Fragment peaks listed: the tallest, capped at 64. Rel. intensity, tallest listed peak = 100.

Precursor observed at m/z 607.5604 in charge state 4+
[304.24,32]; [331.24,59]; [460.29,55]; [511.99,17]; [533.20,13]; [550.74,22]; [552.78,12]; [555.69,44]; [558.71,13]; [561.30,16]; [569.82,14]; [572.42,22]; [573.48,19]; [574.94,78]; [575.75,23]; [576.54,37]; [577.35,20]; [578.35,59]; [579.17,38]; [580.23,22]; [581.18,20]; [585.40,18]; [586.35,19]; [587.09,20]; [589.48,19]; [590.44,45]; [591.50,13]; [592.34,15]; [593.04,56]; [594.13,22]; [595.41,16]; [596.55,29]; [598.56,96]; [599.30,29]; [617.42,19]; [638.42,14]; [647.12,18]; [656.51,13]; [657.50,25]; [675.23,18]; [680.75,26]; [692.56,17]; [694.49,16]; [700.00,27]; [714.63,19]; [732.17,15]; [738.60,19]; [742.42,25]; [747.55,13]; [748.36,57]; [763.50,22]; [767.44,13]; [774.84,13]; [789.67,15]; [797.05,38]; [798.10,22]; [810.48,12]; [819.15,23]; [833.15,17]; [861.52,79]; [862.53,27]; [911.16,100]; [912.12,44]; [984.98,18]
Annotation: 331.24 [y3]; 460.29 [y4]; 555.69 [b15+++]; 574.94 [b16+++]; 657.50 [b12++]; 763.50 [y7]; 767.44 [b14++]; 833.15 [b15++]; 861.52 [b16++]; 911.16 [b17++]
ID: DATTHVLTHSLHYGMGVFEGVR 0.90
Precursor mass error: +13.3 ppm | Share of listed intensity explained: 27% | Bond coverage: 7 of 21 | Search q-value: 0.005 | Observed mass: 2426.212 Da

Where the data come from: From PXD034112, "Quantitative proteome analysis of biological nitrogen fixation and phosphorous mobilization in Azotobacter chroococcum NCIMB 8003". The sample: organism: Azotobacter chroococcum; strain: NCIMB 8003; material: cells. Protease used: trypsin. Instrument = Orbitrap Fusion; fragmentation = CID. MS2 resolution: low (0.5 m/z tolerance).